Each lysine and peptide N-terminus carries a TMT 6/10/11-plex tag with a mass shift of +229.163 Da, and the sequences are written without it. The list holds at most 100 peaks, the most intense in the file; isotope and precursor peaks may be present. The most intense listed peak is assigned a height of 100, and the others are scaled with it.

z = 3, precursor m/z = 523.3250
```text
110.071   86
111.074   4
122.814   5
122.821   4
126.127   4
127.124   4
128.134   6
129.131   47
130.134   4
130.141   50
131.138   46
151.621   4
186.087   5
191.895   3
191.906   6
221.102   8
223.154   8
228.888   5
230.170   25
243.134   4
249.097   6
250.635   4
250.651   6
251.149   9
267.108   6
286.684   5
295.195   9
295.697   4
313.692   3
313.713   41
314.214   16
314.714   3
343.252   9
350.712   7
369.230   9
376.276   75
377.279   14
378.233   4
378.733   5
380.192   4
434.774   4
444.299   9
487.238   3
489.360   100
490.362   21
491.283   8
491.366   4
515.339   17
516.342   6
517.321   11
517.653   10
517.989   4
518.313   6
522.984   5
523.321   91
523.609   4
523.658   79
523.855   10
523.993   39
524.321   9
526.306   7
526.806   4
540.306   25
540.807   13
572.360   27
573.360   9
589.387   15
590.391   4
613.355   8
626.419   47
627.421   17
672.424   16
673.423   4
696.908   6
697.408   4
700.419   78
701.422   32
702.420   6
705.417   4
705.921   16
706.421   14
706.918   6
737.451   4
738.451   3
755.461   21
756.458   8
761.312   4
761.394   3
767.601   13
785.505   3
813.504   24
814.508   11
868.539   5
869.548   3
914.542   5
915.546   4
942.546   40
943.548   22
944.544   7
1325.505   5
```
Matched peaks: 376.276 y1 +K, 489.360 y2 +L, 626.419 y3 +H, 313.713 y3++, 755.461 y4 +E, 378.233 y4++, 868.539 y5 +L, 434.774 y5++, 613.355 y9++, 343.252 b1 +L, 444.299 b2 +T, 515.339 b3 +A, 572.360 b4 +G, 700.419 b5 +Q, 813.504 b6 +L, 942.546 b7 +E, 540.306 b8++ +H, 737.451 y4-H2O, 369.230 y4-H2O++, 518.313 y7-H2O++, 672.424 a5, 785.505 a6, 517.321 parent-H2O+++, 523.321 parent+++, 186.087 int GQ, 223.154 int HL-CO, 243.134 int LE, 249.097 int EH-H2O, 251.149 int HL, 267.108 int EH, 380.192 int LEH, 110.071 immonium H, 230.170 tag ion, 126.127 tag reporter, 127.124 tag reporter, 128.134 tag reporter, 129.131 tag reporter, 130.134 tag reporter, 130.141 tag reporter, 131.138 tag reporter, 111.074 immonium H iso1, 314.214 y3++ iso1, 314.714 y3++ iso2, 377.279 y1 iso1, 490.362 y2 iso1, 491.366 y2 iso2, 516.342 b3 iso1, 517.653 parent-H2O+++ iso1, 517.989 parent-H2O+++ iso2, 523.658 parent+++ iso1, 523.993 parent+++ iso2, 540.807 b8++ iso1, 573.360 b4 iso1, 627.421 y3 iso1, 673.423 a5 iso1, 701.422 b5 iso1, 702.420 b5 iso2, 738.451 y4-H2O iso1, 756.458 y4 iso1, 814.508 b6 iso1, 869.548 y5 iso1, 943.548 b7 iso1, 944.544 b7 iso2
Top candidate: LTAGQLEHLK
Match confidence: confident
Close rivals: -
PTMs: only the fixed ones | Molecular formula: C65[13C]8H124N16[15N]2O19 | Calculated mass: 1566.9499 Da | Precursor mass error: +2.1 ppm | Bond coverage: 9 of 9 | From protein: Tagatose 1,6-diphosphate aldolase (lacD, A0A0E3CNA6) | Position in protein: 5-14 | Species: Lacticaseibacillus rhamnosus

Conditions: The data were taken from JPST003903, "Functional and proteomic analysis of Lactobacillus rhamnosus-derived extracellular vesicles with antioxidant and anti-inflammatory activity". Taxon: Lacticaseibacillus rhamnosus. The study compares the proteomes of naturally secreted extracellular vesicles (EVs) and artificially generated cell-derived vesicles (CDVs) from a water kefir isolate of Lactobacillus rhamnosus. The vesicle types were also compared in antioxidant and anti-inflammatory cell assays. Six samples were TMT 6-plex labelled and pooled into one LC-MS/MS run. The proteins underwent trypsin digestion. The fragments were produced by HCD.